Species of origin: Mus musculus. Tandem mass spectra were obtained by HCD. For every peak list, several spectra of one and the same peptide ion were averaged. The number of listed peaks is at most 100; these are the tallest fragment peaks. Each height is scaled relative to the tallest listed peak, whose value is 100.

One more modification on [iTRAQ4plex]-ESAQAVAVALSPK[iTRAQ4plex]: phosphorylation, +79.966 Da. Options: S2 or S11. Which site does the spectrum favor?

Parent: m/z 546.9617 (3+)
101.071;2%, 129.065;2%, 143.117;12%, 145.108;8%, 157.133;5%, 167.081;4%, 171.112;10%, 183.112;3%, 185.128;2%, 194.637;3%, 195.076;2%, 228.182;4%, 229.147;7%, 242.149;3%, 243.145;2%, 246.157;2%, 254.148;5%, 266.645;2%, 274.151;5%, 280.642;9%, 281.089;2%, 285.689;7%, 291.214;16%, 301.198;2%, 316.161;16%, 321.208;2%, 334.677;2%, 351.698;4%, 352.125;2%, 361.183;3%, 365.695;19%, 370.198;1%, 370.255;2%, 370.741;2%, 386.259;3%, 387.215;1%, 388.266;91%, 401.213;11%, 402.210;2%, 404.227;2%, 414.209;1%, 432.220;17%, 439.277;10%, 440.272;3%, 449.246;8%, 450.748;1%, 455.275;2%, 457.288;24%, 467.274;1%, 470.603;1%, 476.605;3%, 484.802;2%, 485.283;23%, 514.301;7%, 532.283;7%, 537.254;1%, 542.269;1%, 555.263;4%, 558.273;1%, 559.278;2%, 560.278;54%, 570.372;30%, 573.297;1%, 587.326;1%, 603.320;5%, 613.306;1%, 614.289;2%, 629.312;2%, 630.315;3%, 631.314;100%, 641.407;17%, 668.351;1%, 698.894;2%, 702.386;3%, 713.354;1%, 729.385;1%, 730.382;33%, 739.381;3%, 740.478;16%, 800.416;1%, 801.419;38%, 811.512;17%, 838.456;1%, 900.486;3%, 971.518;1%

Assigned site S11: [iTRAQ4plex]-ESAQAVAVALS[Phospho]PK[iTRAQ4plex]. The site that agrees with b4 at 560.278, b5 at 631.314 and b7 at 801.419 is S11 and not S2.

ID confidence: 99%
Assignments: 631.314 (b5) | 388.266 (y2) | 560.278 (b4) | 801.419 (b7) | 730.382 (b6) | 570.372 (y4-98) | 457.288 (y3-98) | 811.512 (y7-98) | 641.407 (y5-98) | 432.220 (b3) | 740.478 (y6-98) | 291.214 (y1) | 143.117 (internal-AV-28) | 171.112 (internal-AV) | 145.108 (tag ion) | 229.147 (y3-98^2+) | 285.689 (y4-98^2+) | 514.301 (prec-98^3+) | 532.283 (a4) | 274.151 (b1) | 603.320 (a5) | 157.133 (internal-AL-28) | 555.263 (y3) | 361.183 (b2) | 739.381 (y5) | 242.149 (internal-AVA) | 702.386 (a6) | 900.486 (b8) | 194.637 (y2^2+) | 321.208 (y5-98^2+) | 370.255 (y2-18) | 185.128 (internal-AL) | 614.289 (b5-17) | 404.227 (a3) | 101.071 (imm. Q) | 246.157 (a1) | 334.677 (y4^2+) | 281.089 (internal-LS[Phospho]) | 352.125 (internal-ALS[Phospho]) | 370.741 (y6-98^2+) | 537.254 (y3-18) | 542.269 (b4-18) | 414.209 (b3-18) | 613.306 (b5-18) | 668.351 (y4) | 370.198 (y5^2+) | 713.354 (b6-17) | 971.518 (b9) | 838.456 (y6)